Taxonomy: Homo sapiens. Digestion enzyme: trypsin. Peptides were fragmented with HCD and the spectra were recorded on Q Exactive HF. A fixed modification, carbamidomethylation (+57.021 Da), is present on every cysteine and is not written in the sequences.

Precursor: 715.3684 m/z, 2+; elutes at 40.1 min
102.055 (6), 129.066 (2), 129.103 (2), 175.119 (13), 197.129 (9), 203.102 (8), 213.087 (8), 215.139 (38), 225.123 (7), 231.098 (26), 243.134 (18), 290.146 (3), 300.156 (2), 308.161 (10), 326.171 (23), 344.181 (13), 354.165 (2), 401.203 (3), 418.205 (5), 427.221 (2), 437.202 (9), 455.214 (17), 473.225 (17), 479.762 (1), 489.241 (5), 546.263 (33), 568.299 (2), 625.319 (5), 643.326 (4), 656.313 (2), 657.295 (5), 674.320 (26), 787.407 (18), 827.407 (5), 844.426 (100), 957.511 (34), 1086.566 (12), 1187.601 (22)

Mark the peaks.
175.119 -> y1 +R; 290.146 -> y2 +D; 418.205 -> y3 +Q; 489.241 -> y4 +A; 546.263 -> y5 +G; 674.320 -> y6 +Q; 787.407 -> y7 +L; 844.426 -> y8 +G; 957.511 -> y9 +I; 1187.601 -> y11 +TE; 243.134 -> b2 +EI; 344.181 -> b3 +T; 473.225 -> b4 +E; 643.326 -> b6 +IG; 656.313 -> y6-H2O; 657.295 -> y6-NH3; 827.407 -> y8-NH3; 225.123 -> b2-H2O; 326.171 -> b3-H2O; 455.214 -> b4-H2O; 568.299 -> b5-H2O; 625.319 -> b6-H2O; 102.055 -> a1; 215.139 -> a2; 129.066 -> GA internal; 203.102 -> TE-CO internal; 213.087 -> TE-H2O internal; 231.098 -> TE internal; 300.156 -> EIG internal; 401.203 -> TEIG internal

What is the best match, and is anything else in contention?
EITEIGLQGAQDR
Probability correct: 99%